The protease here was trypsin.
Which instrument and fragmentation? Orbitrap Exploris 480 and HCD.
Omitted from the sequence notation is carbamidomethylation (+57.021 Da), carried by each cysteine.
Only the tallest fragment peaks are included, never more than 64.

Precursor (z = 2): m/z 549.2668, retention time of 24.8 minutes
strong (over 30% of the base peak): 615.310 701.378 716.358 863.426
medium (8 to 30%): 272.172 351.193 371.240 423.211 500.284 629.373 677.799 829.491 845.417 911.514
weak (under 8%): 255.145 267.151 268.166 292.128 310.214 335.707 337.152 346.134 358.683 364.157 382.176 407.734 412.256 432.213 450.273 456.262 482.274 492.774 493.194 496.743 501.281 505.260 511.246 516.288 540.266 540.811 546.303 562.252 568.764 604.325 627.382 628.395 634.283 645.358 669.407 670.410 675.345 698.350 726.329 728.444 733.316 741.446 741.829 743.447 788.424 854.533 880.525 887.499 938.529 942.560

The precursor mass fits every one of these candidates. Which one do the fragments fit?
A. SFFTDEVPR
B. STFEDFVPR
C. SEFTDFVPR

Choice A, SFFTDEVPR. b and y ions matched: 9 for A, 2 for B and 3 for C.

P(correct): 99%
Peak annotations: 863.426 [y7] | 716.358 [y6] | 615.310 [y5] | 500.284 [y4] | 272.172 [y2] | 371.240 [y3] | 845.417 [y7-H2O] | 423.211 [y7-H2O^2+] | 255.145 [y2-NH3] | 382.176 [b3] | 496.743 [y8-H2O^2+] | 432.213 [y7^2+] | 540.266 [precursor-H2O^2+] | 698.350 [y6-H2O] | 493.194 [internal-FTDE] | 358.683 [y6^2+] | 482.274 [y4-H2O]